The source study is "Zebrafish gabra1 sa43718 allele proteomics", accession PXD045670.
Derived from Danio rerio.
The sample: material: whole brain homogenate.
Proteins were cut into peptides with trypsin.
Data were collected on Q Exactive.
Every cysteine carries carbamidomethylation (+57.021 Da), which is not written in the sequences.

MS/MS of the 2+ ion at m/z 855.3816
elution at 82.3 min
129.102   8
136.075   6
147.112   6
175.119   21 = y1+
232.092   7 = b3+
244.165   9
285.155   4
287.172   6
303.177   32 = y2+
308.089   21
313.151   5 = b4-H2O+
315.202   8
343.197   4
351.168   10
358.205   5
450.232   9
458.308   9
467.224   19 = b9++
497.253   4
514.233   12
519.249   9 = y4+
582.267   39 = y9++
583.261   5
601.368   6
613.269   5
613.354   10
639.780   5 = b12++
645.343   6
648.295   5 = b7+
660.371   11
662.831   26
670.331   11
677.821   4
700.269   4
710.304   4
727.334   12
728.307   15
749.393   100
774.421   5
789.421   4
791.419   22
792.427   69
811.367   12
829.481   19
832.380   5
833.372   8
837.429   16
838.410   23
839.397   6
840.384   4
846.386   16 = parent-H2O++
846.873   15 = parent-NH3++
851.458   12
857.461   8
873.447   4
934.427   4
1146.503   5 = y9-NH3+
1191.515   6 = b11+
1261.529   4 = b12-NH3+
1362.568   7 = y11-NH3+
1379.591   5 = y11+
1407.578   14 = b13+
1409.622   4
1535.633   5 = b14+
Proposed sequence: SGSVTDTEREESEQR - firm
Modified residues: none
Molecular formula: C65H108N22O32
Calculated monoisotopic mass: 1708.7500 Da
Error: -0.8 ppm
Share of listed intensity explained: 28%
Cleavages seen: 9 of 14
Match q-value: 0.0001
Species: Danio rerio
Measured neutral mass: 1708.749 Da
Residues the ladder does not order: S1-S3, T5-D6, E8-R9